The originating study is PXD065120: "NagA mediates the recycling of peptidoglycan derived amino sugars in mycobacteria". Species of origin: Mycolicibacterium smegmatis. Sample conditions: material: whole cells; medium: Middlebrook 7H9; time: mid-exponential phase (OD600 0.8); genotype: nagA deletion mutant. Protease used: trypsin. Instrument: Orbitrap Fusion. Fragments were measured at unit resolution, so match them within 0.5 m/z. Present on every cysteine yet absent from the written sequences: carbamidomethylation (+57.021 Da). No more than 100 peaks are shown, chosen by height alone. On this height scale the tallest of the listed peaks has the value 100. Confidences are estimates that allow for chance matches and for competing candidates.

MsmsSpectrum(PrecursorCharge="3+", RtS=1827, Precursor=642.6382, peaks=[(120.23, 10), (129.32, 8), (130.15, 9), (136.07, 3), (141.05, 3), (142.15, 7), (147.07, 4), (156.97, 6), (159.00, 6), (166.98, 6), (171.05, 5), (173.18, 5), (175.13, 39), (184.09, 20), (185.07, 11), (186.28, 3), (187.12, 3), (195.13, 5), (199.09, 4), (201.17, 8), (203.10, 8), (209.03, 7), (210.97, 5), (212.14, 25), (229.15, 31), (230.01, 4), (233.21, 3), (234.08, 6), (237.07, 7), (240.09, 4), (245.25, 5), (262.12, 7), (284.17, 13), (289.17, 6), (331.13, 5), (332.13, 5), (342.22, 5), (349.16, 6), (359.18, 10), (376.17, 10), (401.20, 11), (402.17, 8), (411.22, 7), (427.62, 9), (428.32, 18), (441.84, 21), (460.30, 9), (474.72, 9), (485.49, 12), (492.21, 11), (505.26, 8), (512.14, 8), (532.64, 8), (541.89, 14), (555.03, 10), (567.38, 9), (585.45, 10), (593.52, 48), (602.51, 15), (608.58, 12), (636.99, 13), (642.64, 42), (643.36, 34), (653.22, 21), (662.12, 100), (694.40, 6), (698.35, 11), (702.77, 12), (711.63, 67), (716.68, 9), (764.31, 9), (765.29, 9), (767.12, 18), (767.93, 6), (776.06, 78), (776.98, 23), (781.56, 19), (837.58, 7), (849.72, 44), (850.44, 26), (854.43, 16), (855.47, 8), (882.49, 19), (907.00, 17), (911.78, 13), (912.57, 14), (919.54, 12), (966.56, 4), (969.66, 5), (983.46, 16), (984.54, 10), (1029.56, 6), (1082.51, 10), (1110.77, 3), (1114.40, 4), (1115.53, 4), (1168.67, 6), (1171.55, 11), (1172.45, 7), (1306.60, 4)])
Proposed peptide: NNFEVHSEDRWTHVR
Estimated confidence: 0.99
Calculated mass: 1924.8929 Da | Bond coverage: 10 of 14 | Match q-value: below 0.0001 | Protein: Probable allantoicase (alc, I7FL39) | Residues: 138-152 | Species: Mycolicibacterium smegmatis | Precursor neutral mass: 1924.893 Da | Order not fixed by the main ion series: S7-E8, W11-T12, H13-V14
Matched peaks: 120.23 is immonium F, 159.00 is immonium W, 175.13 is y1+, 201.17 is a2+, 212.14 is b2-NH3+, 229.15 is b2+, 359.18 is b3-NH3+, 376.17 is b3+, 411.22 is y3+, 441.84 is y10+++, 474.72 is y11+++, 485.49 is y7++, 505.26 is b4+, 593.52 is y9++, 636.99 is precursor-H2O+++, 662.12 is y10++, 698.35 is y5+, 711.63 is y11++, 776.06 is y12++, 849.72 is y13++, 854.43 is y6+, 855.47 is y6+ 13C, 969.66 is y7+